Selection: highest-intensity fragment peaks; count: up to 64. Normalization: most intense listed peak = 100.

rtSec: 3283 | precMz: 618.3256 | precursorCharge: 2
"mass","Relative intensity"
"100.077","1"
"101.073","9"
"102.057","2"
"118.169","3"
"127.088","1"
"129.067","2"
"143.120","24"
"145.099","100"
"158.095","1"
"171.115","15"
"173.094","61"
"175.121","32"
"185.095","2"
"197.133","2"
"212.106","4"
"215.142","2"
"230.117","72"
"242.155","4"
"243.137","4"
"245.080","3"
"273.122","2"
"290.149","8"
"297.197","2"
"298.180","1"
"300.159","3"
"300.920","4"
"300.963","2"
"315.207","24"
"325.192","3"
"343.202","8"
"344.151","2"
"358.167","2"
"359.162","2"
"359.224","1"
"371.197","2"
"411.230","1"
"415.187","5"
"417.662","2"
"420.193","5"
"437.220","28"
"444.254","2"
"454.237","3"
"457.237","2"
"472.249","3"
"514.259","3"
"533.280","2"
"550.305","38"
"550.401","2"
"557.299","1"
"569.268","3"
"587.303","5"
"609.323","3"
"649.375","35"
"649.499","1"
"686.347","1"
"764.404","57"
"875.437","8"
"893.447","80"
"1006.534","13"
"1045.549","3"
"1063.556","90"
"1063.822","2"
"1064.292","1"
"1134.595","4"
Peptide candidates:
1) TAGLEDVIFDR (prob. 99%)
Backbone bonds with an ion: 10 of 10
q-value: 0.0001
Species: Leuconostoc gasicomitatum
Peak labels:
ion	m/z
AG-CO internal	101.073
E immonium	102.057
AG internal	129.067
GL-CO internal	143.120
a2	145.099
y1-NH3	158.095
GL internal	171.115
b2	173.094
y1	175.121
b3-H2O	212.106
LE-CO internal	215.142
b3	230.117
AGL internal	242.155
LE internal	243.137
ED internal	245.080
y2-NH3	273.122
y2	290.149
GLE internal	300.159
a4	315.207
y5^2+	325.192
b4	343.202
EDV internal	344.151
LED internal	358.167
AGLE internal	371.197
GLED internal	415.187
y3-NH3	420.193
y3	437.220
a5	444.254
b5-H2O	454.237
LEDV internal	457.237
b5	472.249
y4-NH3	533.280
y4	550.305
b6-H2O	569.268
parent-H2O^2+	609.323
y5	649.375
b7	686.347
y6	764.404
y7-H2O	875.437
y7	893.447
y8	1006.534
y9-H2O	1045.549
y9	1063.556
y10	1134.595

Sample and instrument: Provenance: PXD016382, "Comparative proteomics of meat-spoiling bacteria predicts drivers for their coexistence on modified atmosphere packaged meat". The sample: material: bacterial cells; medium: meat simulation medium; time: exponential growth phase. Proteins were cut into peptides with trypsin. MS instrument: Q Exactive HF-X | fragmentation: HCD.